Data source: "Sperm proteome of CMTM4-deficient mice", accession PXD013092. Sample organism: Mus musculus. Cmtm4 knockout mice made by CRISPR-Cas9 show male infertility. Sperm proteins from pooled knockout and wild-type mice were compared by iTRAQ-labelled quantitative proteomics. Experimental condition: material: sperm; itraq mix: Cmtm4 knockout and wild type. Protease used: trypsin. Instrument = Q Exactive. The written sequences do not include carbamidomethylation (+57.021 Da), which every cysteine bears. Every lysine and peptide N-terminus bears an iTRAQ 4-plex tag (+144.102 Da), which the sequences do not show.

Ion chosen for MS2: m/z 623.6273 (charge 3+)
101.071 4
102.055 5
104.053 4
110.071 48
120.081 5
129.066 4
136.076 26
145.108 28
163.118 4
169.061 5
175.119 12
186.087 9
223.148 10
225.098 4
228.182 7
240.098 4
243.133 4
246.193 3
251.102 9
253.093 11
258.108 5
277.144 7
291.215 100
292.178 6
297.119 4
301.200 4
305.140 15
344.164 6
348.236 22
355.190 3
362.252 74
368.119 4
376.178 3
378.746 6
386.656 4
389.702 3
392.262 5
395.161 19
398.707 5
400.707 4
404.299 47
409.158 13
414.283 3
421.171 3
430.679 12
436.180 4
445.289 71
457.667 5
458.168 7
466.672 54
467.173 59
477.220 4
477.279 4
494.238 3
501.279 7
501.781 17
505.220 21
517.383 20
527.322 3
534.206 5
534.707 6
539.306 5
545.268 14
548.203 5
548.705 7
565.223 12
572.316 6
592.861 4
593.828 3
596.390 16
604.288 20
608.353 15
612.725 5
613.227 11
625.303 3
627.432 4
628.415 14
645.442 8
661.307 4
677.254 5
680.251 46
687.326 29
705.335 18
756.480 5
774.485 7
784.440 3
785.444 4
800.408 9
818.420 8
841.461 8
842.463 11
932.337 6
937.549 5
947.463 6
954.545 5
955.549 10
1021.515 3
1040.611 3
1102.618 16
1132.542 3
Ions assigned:
101.071	imm(Q)
102.055	imm(E)
104.053	imm(M)
110.071	imm(H)
136.076	imm(Y)
145.108	tag ion
277.144	a1
291.215	y1
305.140	b1
368.119	int(DHD)
404.299	y2
409.158	b5++
421.171	int(YEQ)
436.180	b2
457.667	b6-H2O++
466.672	b6++
467.173	b6++ iso1
517.383	y3
548.203	b7++
565.223	b3
612.725	b8++
627.432	y4-H2O
628.415	y4-NH3
645.442	y4
680.251	b4
756.480	y5-H2O
774.485	y5
932.337	b6
937.549	y6
ID: CMEDHDYEQLLK (near certain, 99%)
PTMs: only the fixed ones | Chemical formula: C74[13C]6H125N19[15N]2O26S2 | Calculated mass: 1867.8688 Da | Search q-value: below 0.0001 | Source protein: L-amino-acid oxidase (Il4i1, O09046) | Position in protein: 35-46